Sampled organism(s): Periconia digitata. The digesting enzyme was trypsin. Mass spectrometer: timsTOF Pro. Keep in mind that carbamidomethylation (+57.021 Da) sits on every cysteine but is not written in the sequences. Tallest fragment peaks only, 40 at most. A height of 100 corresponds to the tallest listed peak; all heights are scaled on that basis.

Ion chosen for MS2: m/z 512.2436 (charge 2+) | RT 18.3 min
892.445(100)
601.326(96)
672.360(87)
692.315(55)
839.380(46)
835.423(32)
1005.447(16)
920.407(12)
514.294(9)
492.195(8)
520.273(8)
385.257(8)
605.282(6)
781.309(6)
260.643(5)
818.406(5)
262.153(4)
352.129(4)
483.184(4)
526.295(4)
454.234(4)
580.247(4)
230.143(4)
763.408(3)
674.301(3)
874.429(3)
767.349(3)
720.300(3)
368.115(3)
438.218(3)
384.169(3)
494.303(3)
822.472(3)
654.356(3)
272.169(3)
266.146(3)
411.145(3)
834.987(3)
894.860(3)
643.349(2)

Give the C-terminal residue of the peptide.
R (arginine).

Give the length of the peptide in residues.
A total of 9 residues.

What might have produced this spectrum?
#1 MGYASELPR, 0.99

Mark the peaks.
272.17 -> y2; 352.13 -> b3; 514.29 -> y4; 601.33 -> y5; 654.36 -> y6-H2O; 672.36 -> y6; 835.42 -> y7; 874.43 -> y8-H2O; 892.45 -> y8

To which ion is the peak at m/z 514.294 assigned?
Assignment for m/z 514.294: y4, i.e. the last 4 residues (ELPR), charge 1+.